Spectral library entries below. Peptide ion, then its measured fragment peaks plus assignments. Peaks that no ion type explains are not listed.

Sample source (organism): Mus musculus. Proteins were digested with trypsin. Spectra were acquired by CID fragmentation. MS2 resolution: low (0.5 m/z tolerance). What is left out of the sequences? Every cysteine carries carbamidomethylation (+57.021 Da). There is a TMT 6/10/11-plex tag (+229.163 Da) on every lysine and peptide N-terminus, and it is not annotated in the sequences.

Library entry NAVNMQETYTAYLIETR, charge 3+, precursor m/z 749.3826
276.23	9	y2
405.14	25	y3
406.14	6	y3 isotope
500.22	9	y4-18
518.15	27	y4
519.11	9	y4 isotope
550.37	9	b8-18^2+
559.15	5	b8^2+
628.21	4	b4
631.54	41	y5 or b9-18^2+
640.51	12	b9^2+
691.21	15	b10^2+
718.05	94	b11-18^2+
726.89	14	b11^2+
743.45	23	precursor-18^3+
759.33	4	b5
794.31	20	y6
795.25	13	y6 isotope
808.50	79	b12^2+
858.00	12	y14-18^2+
865.28	92	y7
887.28	4	b6
921.79	100	b14^2+
966.34	15	y8
967.34	8	y8 isotope
986.38	20	b15^2+
1036.85	8	b16^2+
Reliability: very high, 99%

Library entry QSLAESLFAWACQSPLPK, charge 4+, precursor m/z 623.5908
342.35	10	y4^2+
376.24	14	y1
449.99	7	y6^2+
473.31	100	y2
474.38	23	y2 isotope
558.25	25	b3
588.48	71	b9^2+
658.36	66	y9^2+
681.97	35	b10^2+
693.74	17	y10^2+
717.43	36	b11^2+
767.64	50	y11^2+
905.38	36	b14^2+
1009.97	19	b16^2+
Reliability: very high, 99%

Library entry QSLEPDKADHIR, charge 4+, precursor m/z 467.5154
175.14	5	y1
358.15	3	b1
394.30	68	y8^3+
445.18	13	b2
446.33	4	b2 isotope
484.82	5	y6^2+
542.24	2	y7^2+
558.22	16	b3
559.11	4	b3 isotope
590.87	100	y8^2+
655.26	11	y9^2+ or b8-18^2+
687.20	17	b4
688.09	5	b4 isotope
Reliability: very high, 99%